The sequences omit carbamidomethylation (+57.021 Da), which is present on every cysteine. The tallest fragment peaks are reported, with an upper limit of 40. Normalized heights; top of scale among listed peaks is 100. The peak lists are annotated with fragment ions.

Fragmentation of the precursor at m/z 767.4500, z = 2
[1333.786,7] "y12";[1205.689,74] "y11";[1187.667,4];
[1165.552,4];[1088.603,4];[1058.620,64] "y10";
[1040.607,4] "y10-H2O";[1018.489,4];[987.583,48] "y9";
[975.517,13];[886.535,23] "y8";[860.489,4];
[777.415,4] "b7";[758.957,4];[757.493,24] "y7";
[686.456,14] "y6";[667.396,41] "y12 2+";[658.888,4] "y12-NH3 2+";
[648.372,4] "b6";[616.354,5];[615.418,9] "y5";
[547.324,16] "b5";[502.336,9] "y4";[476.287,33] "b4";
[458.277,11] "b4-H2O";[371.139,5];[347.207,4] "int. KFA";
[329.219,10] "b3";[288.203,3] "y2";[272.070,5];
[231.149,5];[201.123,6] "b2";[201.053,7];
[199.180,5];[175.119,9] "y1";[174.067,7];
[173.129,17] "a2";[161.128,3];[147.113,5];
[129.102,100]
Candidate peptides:
1. SLKFATEAAITILR [99%]
Calculated monoisotopic mass: 1532.8926 Da; Matched intensity: 70%; Bond coverage: 11 of 13; Neutral mass: 1532.885 Da; Residues the ladder does not order: S1-L2, T11-I12

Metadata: Species: Homo sapiens. Peptides were generated by digestion with trypsin. The fragmentation method was HCD.